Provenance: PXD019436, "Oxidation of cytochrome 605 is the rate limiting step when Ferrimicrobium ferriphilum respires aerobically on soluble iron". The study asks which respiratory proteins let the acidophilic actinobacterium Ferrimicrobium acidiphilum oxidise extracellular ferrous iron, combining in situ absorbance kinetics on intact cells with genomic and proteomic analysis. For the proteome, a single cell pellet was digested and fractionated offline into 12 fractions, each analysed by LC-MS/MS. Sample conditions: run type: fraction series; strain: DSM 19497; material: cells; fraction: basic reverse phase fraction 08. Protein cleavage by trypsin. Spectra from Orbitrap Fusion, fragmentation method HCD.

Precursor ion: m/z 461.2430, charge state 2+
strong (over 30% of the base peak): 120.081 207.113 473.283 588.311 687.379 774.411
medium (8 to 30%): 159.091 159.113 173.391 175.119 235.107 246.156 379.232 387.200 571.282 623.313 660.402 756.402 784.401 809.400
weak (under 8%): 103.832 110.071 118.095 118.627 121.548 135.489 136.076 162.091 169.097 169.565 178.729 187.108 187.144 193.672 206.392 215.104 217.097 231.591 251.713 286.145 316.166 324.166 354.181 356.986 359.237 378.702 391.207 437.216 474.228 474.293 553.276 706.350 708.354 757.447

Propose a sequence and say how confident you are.
FSVDNLAR
How sure: firm, 99%
Other possibilities: -

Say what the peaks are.
120.081 = imm. F | 159.113 = internal-SV-CO | 169.097 = internal-SV-H2O | 175.119 = y(1) | 187.108 = internal-SV | 207.113 = a(2) | 215.104 = internal-VD | 217.097 = b(2)-H2O | 235.107 = b(2) | 246.156 = y(2) | 286.145 = y(5)-NH3 2+ | 316.166 = b(3)-H2O | 359.237 = y(3) | 378.702 = y(7)-H2O 2+ | 473.283 = y(4) | 571.282 = y(5)-NH3 | 588.311 = y(5) | 687.379 = y(6) | 756.402 = y(7)-H2O | 774.411 = y(7)

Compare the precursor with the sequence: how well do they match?
The expected m/z is 461.2431, making the error -0.1 ppm.

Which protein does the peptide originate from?
Periplasmic oligopeptide-binding protein (oppA, A0A0D8FXN5), residues 81 to 88.